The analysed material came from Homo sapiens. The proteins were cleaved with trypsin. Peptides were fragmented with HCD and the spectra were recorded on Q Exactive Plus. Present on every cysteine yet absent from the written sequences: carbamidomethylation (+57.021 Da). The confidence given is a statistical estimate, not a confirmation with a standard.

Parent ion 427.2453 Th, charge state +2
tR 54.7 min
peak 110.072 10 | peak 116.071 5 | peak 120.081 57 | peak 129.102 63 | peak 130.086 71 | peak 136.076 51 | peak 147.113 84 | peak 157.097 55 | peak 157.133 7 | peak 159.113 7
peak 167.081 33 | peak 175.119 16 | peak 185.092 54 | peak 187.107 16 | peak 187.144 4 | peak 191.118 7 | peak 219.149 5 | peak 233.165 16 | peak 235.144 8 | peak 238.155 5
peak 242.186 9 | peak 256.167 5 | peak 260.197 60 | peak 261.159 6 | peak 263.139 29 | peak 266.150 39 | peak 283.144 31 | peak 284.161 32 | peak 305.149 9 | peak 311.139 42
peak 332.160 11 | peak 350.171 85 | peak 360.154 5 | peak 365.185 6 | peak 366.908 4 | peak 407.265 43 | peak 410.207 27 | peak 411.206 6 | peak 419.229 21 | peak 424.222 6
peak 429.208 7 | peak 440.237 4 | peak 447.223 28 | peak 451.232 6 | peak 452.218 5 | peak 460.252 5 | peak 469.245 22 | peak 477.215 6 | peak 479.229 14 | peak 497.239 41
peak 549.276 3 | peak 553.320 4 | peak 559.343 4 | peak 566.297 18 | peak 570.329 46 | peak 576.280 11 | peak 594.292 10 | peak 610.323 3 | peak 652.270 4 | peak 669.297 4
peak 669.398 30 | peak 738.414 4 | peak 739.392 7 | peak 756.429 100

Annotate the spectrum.
147.11  y1
260.20  y2
407.27  y3
570.33  y4
669.40  y5
756.43  y6
185.09  b2
284.16  b3
447.22  b4
594.29  b5
129.10  y1-H2O
130.09  y1-NH3
242.19  y2-H2O
738.41  y6-H2O
167.08  b2-H2O
266.15  b3-H2O
576.28  b5-H2O
157.10  a2
256.17  a3
419.23  a4
566.30  a5
159.11  SV-CO internal
187.11  SV internal
233.17  FI-CO internal
235.14  VY-CO internal
261.16  FI internal
263.14  VY internal
283.14  YF-CO internal
311.14  YF internal
332.16  SVY-H2O internal
350.17  SVY internal
410.21  VYF internal
424.22  YFI internal
497.24  SVYF internal
120.08  immonium F
136.08  immonium Y

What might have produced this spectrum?
PSVYFIK
Assignment confidence: very high, 99%